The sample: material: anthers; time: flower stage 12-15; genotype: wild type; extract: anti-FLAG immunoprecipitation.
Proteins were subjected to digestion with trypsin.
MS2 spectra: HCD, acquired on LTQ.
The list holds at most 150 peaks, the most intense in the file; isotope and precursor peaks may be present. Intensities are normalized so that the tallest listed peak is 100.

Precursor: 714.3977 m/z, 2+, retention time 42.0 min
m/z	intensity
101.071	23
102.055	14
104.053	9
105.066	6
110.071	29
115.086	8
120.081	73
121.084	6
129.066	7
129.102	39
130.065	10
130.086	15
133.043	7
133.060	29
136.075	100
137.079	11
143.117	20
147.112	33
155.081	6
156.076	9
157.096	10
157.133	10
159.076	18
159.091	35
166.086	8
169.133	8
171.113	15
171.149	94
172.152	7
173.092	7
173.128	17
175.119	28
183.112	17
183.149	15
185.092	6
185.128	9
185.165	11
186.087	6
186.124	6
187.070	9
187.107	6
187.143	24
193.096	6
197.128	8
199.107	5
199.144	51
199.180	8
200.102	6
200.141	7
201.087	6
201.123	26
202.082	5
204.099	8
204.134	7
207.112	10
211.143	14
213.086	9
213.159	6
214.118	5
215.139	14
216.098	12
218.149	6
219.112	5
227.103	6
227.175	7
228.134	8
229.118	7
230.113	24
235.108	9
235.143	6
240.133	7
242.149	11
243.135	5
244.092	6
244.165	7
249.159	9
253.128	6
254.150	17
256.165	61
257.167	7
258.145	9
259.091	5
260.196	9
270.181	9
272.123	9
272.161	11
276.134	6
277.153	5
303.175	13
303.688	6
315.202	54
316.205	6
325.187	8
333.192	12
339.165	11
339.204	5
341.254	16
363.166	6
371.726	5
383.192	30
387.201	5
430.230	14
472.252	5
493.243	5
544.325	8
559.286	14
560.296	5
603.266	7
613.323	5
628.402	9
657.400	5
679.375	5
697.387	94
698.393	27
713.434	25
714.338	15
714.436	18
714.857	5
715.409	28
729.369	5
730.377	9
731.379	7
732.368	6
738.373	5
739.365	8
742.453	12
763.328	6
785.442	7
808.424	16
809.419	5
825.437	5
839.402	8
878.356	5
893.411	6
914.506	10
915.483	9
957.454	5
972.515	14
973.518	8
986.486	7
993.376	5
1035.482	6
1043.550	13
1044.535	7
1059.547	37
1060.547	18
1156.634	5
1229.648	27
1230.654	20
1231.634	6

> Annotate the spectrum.
y1 +K 147.112, y2 +A 218.149, y3 +P 315.202, y4 +D 430.230, y7 +PGL 697.387, y8 +Q 825.437, y9 +F 972.515, y10 +S 1059.547, y12 +GL 1229.648, b2 +VV 199.144, b3 +G 256.165, y1-18 129.102, y1-17 130.086, y2-18 200.141, y2-17 201.123, y7-18 679.375, y8-17 808.424, a2 171.149, int GLS-18 240.133, int GLS 258.145, int VGL 270.181, int SFQ 363.166, int PGLD 383.192, imm Q 101.071, imm F 120.081, imm F M+1 121.084, a2 M+1 172.152, b3 M+1 257.167, y3 M+1 316.205, y7 M+1 698.393, y9 M+1 973.518, y10 M+1 1060.547, y12 M+1 1230.654

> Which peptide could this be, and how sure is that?
VVGLSFQPGLDPAK, probability 0.99

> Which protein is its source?
Regulatory-associated protein of TOR 1 (RAPTOR1, Q93YQ1), residues 1219 to 1232 (not unique: other genes encoding it, 6).

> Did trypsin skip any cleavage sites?
No missed sites.

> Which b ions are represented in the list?
b2 and b3.

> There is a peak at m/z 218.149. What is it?
The ion y2 gives the peak at m/z 218.149; it corresponds to the last 2 residues (AK), charge 1+.